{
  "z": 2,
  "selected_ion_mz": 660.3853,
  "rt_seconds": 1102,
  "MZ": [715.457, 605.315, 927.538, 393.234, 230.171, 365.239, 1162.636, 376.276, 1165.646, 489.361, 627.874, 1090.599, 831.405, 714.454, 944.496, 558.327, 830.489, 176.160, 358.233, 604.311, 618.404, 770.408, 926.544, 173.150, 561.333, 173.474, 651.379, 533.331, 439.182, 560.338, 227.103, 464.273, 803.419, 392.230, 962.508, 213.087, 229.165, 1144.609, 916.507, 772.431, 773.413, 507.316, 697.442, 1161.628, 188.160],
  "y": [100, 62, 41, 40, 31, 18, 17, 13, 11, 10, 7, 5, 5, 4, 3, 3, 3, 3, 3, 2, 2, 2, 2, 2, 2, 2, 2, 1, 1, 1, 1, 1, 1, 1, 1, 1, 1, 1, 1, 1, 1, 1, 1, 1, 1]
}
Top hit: [TMT6plex]-YPDPEIK[TMT6plex], probability 0.99
Mods: a TMT 6/10/11-plex tag on the N-terminus and a TMT 6/10/11-plex tag on K7; Elemental formula: C56[13C]8H100N10[15N]2O17; Mass error: +1.7 ppm; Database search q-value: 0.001; Protein's organism: Chlamydomonas reinhardtii; Stretches of unproven order: none
Assigned peaks: 213.087 int(PD); 227.103 int(PE); 230.171 tag ion; 358.233 y4^2; 365.239 a1; 376.276 y1; 393.234 b1; 439.182 int(PDPE); 464.273 y6^2; 489.361 y2; 605.315 b3; 618.404 y3; 651.379 parent-H2O^2; 697.442 y4-H2O; 715.457 y4; 803.419 a5; 830.489 y5; 831.405 b5; 927.538 y6; 944.496 b6

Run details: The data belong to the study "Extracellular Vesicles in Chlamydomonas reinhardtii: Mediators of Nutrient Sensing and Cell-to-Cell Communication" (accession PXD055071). Sample organism: Chlamydomonas reinhardtii. The sample: material: extracellular vesicles from culture medium. Cleaved with trypsin. Precursors were fragmented using HCD; instrument: Orbitrap Fusion.